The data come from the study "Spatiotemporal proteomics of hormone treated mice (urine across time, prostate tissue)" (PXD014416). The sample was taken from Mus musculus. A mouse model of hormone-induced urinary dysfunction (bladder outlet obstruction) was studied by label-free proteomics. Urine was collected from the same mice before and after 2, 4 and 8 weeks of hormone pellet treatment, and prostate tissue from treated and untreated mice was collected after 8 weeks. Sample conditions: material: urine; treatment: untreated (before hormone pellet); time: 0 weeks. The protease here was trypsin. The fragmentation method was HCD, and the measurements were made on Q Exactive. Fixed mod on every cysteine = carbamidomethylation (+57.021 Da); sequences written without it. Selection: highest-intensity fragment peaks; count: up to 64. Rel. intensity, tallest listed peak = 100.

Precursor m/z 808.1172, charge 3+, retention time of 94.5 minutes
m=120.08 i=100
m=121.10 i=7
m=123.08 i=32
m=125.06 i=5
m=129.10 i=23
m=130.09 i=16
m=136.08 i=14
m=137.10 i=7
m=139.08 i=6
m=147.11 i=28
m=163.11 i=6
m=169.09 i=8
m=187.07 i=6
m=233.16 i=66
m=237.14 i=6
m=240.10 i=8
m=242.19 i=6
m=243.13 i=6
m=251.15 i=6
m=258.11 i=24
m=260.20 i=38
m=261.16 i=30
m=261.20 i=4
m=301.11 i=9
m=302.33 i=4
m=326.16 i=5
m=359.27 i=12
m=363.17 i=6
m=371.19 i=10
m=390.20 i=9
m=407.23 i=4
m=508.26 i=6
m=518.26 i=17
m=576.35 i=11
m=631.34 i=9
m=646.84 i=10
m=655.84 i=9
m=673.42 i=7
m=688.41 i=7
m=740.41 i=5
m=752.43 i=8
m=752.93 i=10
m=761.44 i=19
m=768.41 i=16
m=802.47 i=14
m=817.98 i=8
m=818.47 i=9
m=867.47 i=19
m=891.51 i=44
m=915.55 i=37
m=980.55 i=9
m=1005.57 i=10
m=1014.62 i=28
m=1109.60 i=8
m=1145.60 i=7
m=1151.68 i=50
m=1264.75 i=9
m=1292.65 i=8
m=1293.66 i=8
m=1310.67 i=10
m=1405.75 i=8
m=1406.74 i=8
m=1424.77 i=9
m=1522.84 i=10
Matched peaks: immonium F = 120.08, a_2 = 233.16, b_2 = 261.16, internal LEQ = 371.19, b_3 = 390.20, internal EQIH = 508.26, b_4 = 518.26, b_5 = 631.34, b_11-H2O++ = 646.84, b_11++ = 655.84, a_6 = 740.41, b_6 = 768.41, b_7 = 867.47, b_8 = 980.55, b_9 = 1109.60, b_11-H2O = 1292.65, b_11-NH3 = 1293.66, b_11 = 1310.67, b_12-H2O = 1405.75, b_12-NH3 = 1406.74, b_13 = 1522.84
Possible sequences:
1. FLEQIHVLENSLVLKFHTVR, strong
Modifications: none; Elemental formula: C113H180N30O29; Precursor mass error: -9.7 ppm; Bonds covered: 10 of 19; Observed mass: 2421.330 Da